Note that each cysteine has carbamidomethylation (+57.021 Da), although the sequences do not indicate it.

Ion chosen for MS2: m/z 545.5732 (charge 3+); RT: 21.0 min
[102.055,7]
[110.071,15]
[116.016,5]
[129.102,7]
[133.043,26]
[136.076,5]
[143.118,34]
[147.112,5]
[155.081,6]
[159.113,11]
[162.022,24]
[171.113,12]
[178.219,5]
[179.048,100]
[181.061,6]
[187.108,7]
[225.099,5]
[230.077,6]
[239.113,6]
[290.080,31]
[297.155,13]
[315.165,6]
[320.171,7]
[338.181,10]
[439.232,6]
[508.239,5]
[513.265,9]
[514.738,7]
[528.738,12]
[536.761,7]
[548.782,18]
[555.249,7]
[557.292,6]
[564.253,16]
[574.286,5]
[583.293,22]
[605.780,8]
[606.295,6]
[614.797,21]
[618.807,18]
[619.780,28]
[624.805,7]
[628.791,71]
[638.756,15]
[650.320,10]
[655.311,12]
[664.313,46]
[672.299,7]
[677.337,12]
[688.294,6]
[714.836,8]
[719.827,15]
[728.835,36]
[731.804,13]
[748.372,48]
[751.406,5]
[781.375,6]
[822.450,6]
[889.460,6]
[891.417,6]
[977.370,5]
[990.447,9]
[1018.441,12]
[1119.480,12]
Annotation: 179.048 is y1, 338.181 is b3, 439.232 is b4, 781.375 is b7, 513.265 is b9++, 548.782 is b10++, 628.791 is b11++, 664.313 is b12++, 728.835 is b13++, 290.080 is y2-H2O, 320.171 is b3-H2O, 619.780 is b11-H2O++, 655.311 is b12-H2O++, 719.827 is b13-H2O++, 225.099 is internal SH, 239.113 is internal HT, 102.055 is Imm-E, 110.071 is Imm-H, 133.043 is Imm-C(cam)
Top candidate: LSHTGERPFACAEC
Confidence: near certain
Mods: only the fixed ones
Molecular formula: C67H103N21O23S2
Precursor mass error: +0.0 ppm
Neutral mass: 1633.698 Da
Cleavage: one end was not made by the enzyme
Order not shown by the fragments: L1-H3, G5-R7, P8-F9

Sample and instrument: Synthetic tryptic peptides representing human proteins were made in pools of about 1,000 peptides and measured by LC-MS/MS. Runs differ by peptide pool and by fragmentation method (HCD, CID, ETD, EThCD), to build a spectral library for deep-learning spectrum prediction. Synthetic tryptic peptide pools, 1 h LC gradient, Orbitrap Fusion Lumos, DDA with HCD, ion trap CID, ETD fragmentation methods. Fragmentation used: HCD. No biological sample was used; the peptides were synthesised.